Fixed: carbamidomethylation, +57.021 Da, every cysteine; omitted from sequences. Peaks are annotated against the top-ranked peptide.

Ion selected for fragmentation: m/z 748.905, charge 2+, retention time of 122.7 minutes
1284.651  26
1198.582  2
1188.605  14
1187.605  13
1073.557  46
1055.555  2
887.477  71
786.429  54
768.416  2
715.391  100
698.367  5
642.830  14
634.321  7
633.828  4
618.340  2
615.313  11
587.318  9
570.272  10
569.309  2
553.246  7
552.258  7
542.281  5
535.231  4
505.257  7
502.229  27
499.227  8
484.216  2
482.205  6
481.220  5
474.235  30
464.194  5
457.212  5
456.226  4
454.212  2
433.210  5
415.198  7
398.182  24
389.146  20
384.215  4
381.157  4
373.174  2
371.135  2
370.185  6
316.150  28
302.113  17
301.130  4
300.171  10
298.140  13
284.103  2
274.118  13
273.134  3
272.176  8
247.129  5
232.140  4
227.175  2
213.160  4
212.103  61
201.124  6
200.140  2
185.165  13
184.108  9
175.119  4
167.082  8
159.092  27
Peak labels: 159.092: immonium W; 175.119: y1; 184.108: internal PN-CO; 185.165: a2; 212.103: internal PN; 213.160: b2; 232.140: y2; 273.134: internal NW-CO; 301.130: internal NW; 398.182: internal PNW; 456.226: internal WTAP; 499.227: internal PNWT; 505.257: y4; 618.340: y5; 633.828: y11-H2O 2+; 634.321: y11-NH3 2+; 642.830: y11 2+; 698.367: y6-NH3; 715.391: y6; 786.429: y7; 887.477: y8; 1055.555: y9-H2O; 1073.557: y9; 1187.605: y10; 1188.605: y10 iso1; 1284.651: y11
Candidate: LVPNWTAPICIGR, probability 0.99
Modifications: only the fixed ones
Chemical formula: C68H109N19O17S
Theoretical neutral mass: 1495.7970 Da
Backbone bonds with an ion: 10 of 12
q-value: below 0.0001
Measured neutral mass: 1495.795 Da
Order not shown by the fragments: L1-V2, C10-I11

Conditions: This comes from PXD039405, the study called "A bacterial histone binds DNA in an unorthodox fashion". Sample details: organism: Bdellovibrio bacteriovorus; material: cells; extract: whole cell extract; method: Q Exactive, HCD, 120 min gradient. The protein sample was treated with trypsin for digestion. The peptide ions were fragmented by HCD.